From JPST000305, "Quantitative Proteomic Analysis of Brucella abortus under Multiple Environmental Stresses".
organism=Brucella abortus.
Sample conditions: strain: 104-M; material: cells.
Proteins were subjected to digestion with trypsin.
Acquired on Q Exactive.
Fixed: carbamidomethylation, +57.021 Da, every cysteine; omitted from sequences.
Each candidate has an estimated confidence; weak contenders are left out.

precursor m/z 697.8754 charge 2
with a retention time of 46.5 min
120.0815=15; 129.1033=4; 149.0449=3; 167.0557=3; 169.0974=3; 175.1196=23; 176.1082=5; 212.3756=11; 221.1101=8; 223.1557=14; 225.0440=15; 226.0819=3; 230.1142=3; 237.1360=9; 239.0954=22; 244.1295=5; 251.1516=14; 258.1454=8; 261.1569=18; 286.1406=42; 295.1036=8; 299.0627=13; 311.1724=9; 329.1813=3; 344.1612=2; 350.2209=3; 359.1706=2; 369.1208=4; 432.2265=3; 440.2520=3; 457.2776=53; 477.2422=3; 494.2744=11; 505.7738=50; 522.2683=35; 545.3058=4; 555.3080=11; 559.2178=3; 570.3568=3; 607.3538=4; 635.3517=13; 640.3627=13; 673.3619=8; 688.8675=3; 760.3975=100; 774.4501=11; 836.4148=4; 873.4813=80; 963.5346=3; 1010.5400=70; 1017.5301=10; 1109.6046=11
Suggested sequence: DGLVHISQLAADR
How sure: 0.99
Mods: none
Molecular formula: C59H99N19O20
Precursor error: +3.5 ppm
Species: Brucella abortus
Order not fixed by the main ion series: G2-L3, A10-D12
Explained peaks: 760.3975 = y7, 873.4813 = y8, 1010.5400 = y9, 505.7738 = y9²⁺, 286.1406 = b3, 522.2683 = b5, 175.1196 = y1, 251.1516 = internal HI, 223.1557 = internal HI-CO, 640.3627 = y12²⁺, 635.3517 = b6, 555.3080 = y10²⁺, 494.2744 = a5, 1109.6046 = y10, 1017.5301 = b10-NH3, 237.1360 = internal VH, 311.1724 = internal ISQ-H2O, 258.1454 = a3, 673.3619 = y6, 607.3538 = a6, 545.3058 = y5, 688.8675 = precursor-H2O²⁺, 963.5346 = b9, 350.2209 = internal LVH, 329.1813 = internal ISQ, 344.1612 = y3-NH3